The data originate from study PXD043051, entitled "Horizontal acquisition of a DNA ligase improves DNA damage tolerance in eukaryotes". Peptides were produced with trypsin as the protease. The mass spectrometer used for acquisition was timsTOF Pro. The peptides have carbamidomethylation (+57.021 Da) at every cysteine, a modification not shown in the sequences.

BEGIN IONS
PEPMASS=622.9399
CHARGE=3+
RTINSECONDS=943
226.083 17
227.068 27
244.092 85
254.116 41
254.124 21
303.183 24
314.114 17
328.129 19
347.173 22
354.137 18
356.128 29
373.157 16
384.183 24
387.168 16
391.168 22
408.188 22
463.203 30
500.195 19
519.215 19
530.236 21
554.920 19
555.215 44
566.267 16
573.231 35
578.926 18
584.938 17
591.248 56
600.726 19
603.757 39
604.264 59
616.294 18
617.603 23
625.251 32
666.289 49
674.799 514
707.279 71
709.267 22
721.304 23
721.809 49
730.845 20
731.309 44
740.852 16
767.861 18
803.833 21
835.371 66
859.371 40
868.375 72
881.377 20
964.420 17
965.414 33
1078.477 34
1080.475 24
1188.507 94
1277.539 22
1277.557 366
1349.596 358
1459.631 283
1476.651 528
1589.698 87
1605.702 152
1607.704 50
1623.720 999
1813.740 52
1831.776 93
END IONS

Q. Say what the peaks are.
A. y2 303.183 | y3 463.203 | y5 707.279 | y5++ 354.137 | y6 835.371 | y7 964.420 | y8 1078.477 | y9++ 603.757 | y10 1277.557 | y11++ 674.799 | y12 1476.651 | y13 1623.720 | b2 244.092 | b3 391.168 | b4 519.215 | y9-H2O 1188.507 | y11-NH3++ 666.289 | y12-NH3 1459.631 | y13-H2O 1605.702 | b2-H2O 226.083 | b2-NH3 227.068 | b3-H2O 373.157 | b5-NH3 573.231 | FQA internal 347.173

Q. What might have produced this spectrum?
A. DQFQAAQNEKDECQR
How sure: 0.99

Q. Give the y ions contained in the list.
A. y2, y3, y5, y6, y7, y8, y9, y10, y11, y12 and y13.

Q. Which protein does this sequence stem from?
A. JmjC domain-containing protein (JYZ213_LOCUS28913, A0A814Z4E1, Adineta steineri), residues 3442 to 3456; the same sequence is also encoded elsewhere (other genes: 7).

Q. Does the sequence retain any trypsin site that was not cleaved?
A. Count: 1. Location: after K10.